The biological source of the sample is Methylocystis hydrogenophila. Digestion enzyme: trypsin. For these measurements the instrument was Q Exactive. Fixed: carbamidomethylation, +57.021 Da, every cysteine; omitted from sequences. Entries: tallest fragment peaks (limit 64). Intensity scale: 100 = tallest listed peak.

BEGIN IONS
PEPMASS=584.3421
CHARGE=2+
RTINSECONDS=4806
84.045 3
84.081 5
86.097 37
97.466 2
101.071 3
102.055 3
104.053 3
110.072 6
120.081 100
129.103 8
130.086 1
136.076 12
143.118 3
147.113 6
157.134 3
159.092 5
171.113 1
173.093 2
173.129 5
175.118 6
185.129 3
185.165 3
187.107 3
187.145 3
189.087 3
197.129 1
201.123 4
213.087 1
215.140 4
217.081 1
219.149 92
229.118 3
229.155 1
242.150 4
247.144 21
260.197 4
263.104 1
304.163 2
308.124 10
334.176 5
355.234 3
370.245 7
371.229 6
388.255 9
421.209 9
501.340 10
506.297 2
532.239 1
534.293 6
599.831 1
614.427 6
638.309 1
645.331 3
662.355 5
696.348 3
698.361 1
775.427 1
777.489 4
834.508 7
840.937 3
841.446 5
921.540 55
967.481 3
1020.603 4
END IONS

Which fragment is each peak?
147.11 y(1) +K
260.20 y(2) +L
388.26 y(3) +Q
501.34 y(4) +I
614.43 y(5) +L
777.49 y(6) +Y
834.51 y(7) +G
921.54 y(8) +S
1020.60 y(9) +V
247.14 b(2) +FV
334.18 b(3) +S
129.10 y(1)-H2O
130.09 y(1)-NH3
370.25 y(3)-H2O
371.23 y(3)-NH3
219.15 a(2)
187.11 VS internal
242.15 IQ internal
308.12 SGY internal
355.23 LIQ internal
421.21 SGYL internal
84.05 imm. Q-NH3
84.08 imm. K-NH3
86.10 imm. L/I
101.07 imm. Q
120.08 imm. F
136.08 imm. Y

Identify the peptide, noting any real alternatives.
1. FVSGYLIQLK (confidence 0.99)